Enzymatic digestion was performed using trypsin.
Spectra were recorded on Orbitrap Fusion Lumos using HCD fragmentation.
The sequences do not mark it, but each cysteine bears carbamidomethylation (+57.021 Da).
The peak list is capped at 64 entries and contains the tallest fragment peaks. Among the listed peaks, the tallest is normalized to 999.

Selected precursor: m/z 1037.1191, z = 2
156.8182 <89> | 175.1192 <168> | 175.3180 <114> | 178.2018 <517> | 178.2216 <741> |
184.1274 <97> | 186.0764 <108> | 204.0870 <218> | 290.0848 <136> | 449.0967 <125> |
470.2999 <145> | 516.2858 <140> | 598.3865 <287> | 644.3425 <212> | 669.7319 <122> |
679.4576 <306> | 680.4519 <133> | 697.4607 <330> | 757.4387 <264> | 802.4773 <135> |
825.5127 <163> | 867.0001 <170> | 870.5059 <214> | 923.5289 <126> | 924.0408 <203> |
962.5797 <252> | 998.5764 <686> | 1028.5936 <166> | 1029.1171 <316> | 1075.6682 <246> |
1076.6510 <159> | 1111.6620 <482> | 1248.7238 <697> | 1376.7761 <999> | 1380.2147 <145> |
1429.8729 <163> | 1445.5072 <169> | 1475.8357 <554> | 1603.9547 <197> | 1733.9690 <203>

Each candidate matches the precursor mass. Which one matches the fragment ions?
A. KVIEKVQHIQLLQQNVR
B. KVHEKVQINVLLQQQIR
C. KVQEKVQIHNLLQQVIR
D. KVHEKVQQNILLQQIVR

A

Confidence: confident
Identified fragments:
175.12,y1 +R
516.29,y4 +QNV
644.34,y5 +Q
757.44,y6 +L
870.51,y7 +L
998.58,y8 +Q
1111.66,y9 +I
1248.72,y10 +H
1376.78,y11 +Q
1475.84,y12 +V
1603.95,y13 +K
802.48,y13^2
867.00,y14^2 +E
923.53,y15^2 +I
470.30,b4
598.39,b5 +K
697.46,b6 +V
825.51,b7 +Q
962.58,b8 +H
1075.67,b9 +I
1429.87,b12 +QLL
679.46,b6-18
1028.59,prec-17^2